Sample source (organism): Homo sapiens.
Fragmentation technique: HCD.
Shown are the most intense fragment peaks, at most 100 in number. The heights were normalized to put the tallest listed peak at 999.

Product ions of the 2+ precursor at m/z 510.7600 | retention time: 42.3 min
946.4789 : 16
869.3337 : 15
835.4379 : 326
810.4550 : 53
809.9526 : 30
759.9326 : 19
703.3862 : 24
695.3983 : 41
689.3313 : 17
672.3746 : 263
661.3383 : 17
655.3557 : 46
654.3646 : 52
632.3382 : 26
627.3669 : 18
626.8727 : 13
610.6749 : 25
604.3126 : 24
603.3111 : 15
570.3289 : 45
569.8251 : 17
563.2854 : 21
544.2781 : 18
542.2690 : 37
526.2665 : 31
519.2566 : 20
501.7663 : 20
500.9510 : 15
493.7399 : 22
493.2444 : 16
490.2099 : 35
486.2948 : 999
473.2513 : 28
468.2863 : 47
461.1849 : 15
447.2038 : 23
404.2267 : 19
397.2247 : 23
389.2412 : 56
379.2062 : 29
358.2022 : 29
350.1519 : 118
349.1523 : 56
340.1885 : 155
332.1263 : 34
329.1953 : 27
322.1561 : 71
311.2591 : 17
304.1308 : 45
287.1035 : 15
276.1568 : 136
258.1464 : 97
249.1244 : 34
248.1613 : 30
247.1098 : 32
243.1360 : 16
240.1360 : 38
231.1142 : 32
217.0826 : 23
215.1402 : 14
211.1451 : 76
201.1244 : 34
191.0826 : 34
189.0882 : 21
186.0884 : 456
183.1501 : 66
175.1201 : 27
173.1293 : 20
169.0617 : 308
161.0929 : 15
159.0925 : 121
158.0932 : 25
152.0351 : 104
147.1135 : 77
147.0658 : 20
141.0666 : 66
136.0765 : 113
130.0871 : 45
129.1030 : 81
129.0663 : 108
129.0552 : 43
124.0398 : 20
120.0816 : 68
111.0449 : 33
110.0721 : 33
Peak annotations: {"y1 +K": 147.1135, "y2 +E": 276.1568, "y3 +L": 389.2412, "y4 +P": 486.2948, "y5 +W": 672.3746, "y6 +Y": 835.4379, "b2 +GQ": 186.0884, "b3 +Y": 349.1523, "y1-H2O": 129.1030, "y1-NH3": 130.0871, "y2-H2O": 258.1464, "y4-H2O": 468.2863, "y5-H2O": 654.3646, "y7-NH3": 946.4789, "y7-H2O^2": 473.2513, "b2-NH3": 169.0617, "b3-NH3": 332.1263, "a2": 158.0932, "internal PL-CO": 183.1501, "internal PL": 211.1451, "internal LE-CO": 215.1402, "internal LE": 243.1360, "internal YW-CO": 322.1561, "internal PLE": 340.1885, "internal YW": 350.1519, "internal WPL": 397.2247, "internal YWP": 447.2038, "internal WPLE": 526.2665, "immonium Y": 136.0765, "immonium W": 159.0925}
Candidates:
1. GQYWPLEK [0.90]
PTMs: none
Chemical formula: C49H69N11O13
Bond coverage: 6 of 7
Protein: Tyrosine-protein phosphatase non-receptor type 9 (PTPN9, P43378)
Taxon: Homo sapiens